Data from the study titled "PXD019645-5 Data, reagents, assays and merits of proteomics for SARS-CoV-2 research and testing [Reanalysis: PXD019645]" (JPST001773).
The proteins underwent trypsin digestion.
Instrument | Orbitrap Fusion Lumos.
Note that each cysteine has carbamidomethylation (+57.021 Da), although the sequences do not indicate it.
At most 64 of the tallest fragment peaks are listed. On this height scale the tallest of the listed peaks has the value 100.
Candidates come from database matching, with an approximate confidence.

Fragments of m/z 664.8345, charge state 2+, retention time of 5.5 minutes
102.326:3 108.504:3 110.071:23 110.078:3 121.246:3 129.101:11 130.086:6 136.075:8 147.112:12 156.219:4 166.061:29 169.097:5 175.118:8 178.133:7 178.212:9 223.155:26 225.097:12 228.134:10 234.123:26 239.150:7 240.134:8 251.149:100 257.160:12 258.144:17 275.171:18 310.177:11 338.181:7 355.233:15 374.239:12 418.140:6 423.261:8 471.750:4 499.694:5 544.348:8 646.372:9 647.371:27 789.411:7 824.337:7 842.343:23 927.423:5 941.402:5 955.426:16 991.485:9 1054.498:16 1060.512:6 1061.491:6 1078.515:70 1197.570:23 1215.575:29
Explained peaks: 251.149 (b2) | 1078.515 (y10) | 1215.575 (y11) | 223.155 (a2) | 110.071 (immonium H) | 1197.570 (y11-H2O) | 842.343 (b8) | 275.171 (y2) | 258.144 (y2-NH3) | 955.426 (b9) | 1054.498 (b10) | 257.160 (y2-H2O) | 147.112 (y1) | 374.239 (y3) | 225.097 (int(HS)) | 129.101 (y1-H2O) | 228.134 (int(VQ)) | 991.485 (y9) | 544.348 (y5) | 338.181 (b3) | 824.337 (b8-H2O) | 1060.512 (y10-H2O) | 1061.491 (y10-NH3) | 130.086 (y1-NH3) | 418.140 (int(DMNG))
Match: LHSSDMNGLVQK
Confidence: confident
Modifications: none; Chemical formula: C55H93N17O19S; Theoretical neutral mass: 1327.6554 Da; Mass error: -0.7 ppm; Matched intensity: 69%; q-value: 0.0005; Measured neutral mass: 1327.654 Da; Order not fixed by the main ion series: S4-N7